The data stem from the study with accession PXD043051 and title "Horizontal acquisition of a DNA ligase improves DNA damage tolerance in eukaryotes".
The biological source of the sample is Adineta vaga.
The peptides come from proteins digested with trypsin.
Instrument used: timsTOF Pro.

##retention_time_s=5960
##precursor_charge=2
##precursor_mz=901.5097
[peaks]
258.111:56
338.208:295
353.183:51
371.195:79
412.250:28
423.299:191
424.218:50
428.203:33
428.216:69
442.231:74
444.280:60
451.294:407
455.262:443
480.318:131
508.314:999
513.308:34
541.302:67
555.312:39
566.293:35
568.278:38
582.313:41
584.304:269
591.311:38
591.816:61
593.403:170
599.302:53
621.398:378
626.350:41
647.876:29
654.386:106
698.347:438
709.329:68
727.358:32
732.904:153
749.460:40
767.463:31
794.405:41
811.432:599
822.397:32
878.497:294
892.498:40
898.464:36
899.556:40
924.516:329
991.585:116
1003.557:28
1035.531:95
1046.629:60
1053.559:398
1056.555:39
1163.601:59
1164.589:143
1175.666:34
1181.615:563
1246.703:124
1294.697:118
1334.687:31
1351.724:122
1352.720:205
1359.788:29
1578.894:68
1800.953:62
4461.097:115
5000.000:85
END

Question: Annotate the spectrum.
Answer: 455.262 -> y4, 584.304 -> y5 +E, 698.347 -> y6 +N, 811.432 -> y7 +L, 924.516 -> y8 +L, 1053.559 -> y9 +E, 1181.615 -> y10 +Q, 591.311 -> y10++, 1294.697 -> y11 +I, 1351.724 -> y12 +G, 732.904 -> y13++ +L, 338.208 -> b3 +[Gln->pyro-Glu]-QIL, 451.294 -> b4 +L, 508.314 -> b5 +G, 621.398 -> b6 +I, 749.460 -> b7 +Q, 878.497 -> b8 +E, 991.585 -> b9 +L, 566.293 -> y5-H2O, 794.405 -> y7-NH3, 1163.601 -> y10-H2O, 1164.589 -> y10-NH3, 582.313 -> y10-H2O++, 1334.687 -> y12-NH3, 423.299 -> a4, 480.318 -> a5, 593.403 -> a6, 892.498 -> prec-H2O++, 428.216 -> int. GIQE

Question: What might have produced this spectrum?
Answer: [Gln->pyro-Glu]-QILLGIQELLNEPNPK
Probability correct: 99%
Another precursor seems to contribute: EQLAIAEFASALLSIPK (2+, m/z 901.01): 258.111 -> b2, 371.195 -> b3, 442.231 -> b4, 444.280 -> y4, 555.312 -> b5, 626.350 -> b6, 899.556 -> y9, 1046.629 -> y10, 1175.666 -> y11, 1246.703 -> y12, 1359.788 -> y13